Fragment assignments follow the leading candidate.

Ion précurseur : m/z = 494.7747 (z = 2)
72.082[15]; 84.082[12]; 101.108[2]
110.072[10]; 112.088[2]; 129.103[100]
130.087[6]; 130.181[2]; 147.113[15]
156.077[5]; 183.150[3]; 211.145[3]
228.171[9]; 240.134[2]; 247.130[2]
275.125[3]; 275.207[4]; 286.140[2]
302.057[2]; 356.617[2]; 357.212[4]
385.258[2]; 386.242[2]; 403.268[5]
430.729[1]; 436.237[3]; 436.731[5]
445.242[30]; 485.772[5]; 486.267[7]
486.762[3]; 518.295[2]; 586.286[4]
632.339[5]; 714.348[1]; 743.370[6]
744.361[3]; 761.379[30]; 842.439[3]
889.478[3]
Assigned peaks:
- y1 +K, 147.113
- y2 +K, 275.207
- y3 +Q, 403.268
- y4 +D, 518.295
- y5 +N, 632.339
- y6 +E, 761.379
- y7 +K, 889.478
- y7^2+, 445.242
- b2 +VK, 228.171
- b3 +E, 357.212
- b5 +ND, 586.286
- b6 +Q, 714.348
- b7 +K, 842.439
- y1-18, 129.103
- y1-17, 130.087
- y3-18, 385.258
- y3-17, 386.242
- y6-18, 743.370
- y6-17, 744.361
- y7-18^2+, 436.237
- y7-17^2+, 436.731
- b2-17, 211.145
- precursor-18^2+, 485.772
- precursor-17^2+, 486.267
- V immonium, 72.082
- K-17 immonium, 84.082
- K immonium, 101.108
What it could be:
1. VKENDQKK | high, 99%
Modified residues: none
Monoisotopic mass: 987.5349 Da
Share of listed intensity explained: 88%
Bond coverage: 7 of 7
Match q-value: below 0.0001
Organism: Homo sapiens
Order taken from the database: none

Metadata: Sample source (organism): Homo sapiens. The digest was prepared with trypsin. Acquisition: HCD on Q Exactive HF-X.